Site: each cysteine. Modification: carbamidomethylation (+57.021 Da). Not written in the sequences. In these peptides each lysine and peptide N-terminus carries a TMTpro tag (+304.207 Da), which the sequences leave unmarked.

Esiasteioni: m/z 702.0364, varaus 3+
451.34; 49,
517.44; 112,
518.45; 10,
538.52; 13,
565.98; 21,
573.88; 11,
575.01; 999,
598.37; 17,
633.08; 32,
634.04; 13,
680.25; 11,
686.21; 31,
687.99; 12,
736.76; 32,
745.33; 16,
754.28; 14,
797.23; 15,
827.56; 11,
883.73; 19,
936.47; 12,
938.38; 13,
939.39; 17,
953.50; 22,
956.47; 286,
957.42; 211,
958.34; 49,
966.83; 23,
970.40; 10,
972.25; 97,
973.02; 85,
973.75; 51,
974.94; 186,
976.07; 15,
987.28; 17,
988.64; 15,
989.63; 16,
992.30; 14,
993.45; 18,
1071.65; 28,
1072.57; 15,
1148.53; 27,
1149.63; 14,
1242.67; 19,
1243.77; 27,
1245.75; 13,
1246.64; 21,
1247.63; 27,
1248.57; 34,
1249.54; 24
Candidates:
* AAADREDDPNFFK | 0.99
Mods: only the fixed ones | Formula: C81[13C]14H144N20[15N]4O29 | Theoretical neutral mass: 2103.0882 Da | Backbone bonds with an ion: 4 of 12 | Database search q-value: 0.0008 | Protein: Glutamate dehydrogenase 1, mitochondrial (Glud1, P26443) | Position in protein: 56-68 | Organism: Mus musculus | Observed mass: 2103.087 Da
Identified fragments: 451.34 -> y(1) | 517.44 -> b(7)^2 | 565.98 -> b(8)-H2O^2 | 575.01 -> b(8)^2 | 736.76 -> y(9)^2 | 956.47 -> y(5) | 957.42 -> y(5) 13C | 1071.65 -> y(6) | 1072.57 -> y(6) 13C | 1148.53 -> b(8) | 1149.63 -> b(8) 13C

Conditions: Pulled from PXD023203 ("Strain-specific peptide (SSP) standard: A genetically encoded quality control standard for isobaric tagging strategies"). Sample from Mus musculus. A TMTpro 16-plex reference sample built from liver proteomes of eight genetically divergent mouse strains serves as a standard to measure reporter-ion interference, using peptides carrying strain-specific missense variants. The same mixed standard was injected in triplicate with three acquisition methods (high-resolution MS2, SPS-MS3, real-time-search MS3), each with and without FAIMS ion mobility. Sample details: material: liver; mixed channels: liver from 8 mouse strains (129S1/SvImJ, A/J, C57BL/6J, CAST/EiJ, NOD/ShiLtJ, NZO/HlLtJ, PWK/PhJ, WSB/EiJ). Protein cleavage by trypsin. MS2 spectra: CID, acquired on Orbitrap Eclipse. The fragment scans are low resolution (about ±0.5 m/z).